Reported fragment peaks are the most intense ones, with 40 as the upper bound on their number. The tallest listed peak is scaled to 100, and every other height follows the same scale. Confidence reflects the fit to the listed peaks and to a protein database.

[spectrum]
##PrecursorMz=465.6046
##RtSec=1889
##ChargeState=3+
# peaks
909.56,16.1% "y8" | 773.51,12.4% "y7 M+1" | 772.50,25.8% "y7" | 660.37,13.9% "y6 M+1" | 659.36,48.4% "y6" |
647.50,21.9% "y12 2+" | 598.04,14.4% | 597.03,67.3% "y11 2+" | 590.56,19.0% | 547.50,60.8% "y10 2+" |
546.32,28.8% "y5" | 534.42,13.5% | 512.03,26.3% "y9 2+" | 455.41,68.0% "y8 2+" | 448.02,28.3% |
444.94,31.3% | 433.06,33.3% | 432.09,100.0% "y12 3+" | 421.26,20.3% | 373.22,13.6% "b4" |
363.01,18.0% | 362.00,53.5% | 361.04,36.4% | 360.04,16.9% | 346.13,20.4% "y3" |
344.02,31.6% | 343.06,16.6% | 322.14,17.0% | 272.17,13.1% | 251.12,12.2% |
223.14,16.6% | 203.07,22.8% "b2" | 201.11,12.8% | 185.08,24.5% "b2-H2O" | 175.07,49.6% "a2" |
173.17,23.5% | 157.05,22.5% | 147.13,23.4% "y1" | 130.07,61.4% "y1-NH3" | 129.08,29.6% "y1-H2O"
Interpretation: TTVALHIIAEAQK (99%)
Molecular formula: C62H107N17O19 | Precursor mass error: -0.7 ppm | Intensity explained: 62% | Cleavages seen: 10 of 12 | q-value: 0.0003 | Protein: Protein RecA (recA, B8I7D2) | Location: 71-83 | Taxon: Ruminiclostridium cellulolyticum | Precursor neutral mass: 1393.792 Da | Stretches of unproven order: A9-E10, A11-Q12

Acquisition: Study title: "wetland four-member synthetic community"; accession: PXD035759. The sample: organism: Ruminiclostridium cellulolyticum + Desulfovibrio vulgaris + Methanospirillum hungatei + Methanosaeta concilii; strain: H10 + Hildenborough + JF-1 + GP6; material: cells (quad-culture cell pellet); medium: modified VM medium with 10 g/L cellulose. Peptides were produced with trypsin as the protease. Acquired on LTQ Orbitrap Elite with HCD. Fragments were measured at unit resolution, so match them within 0.5 m/z.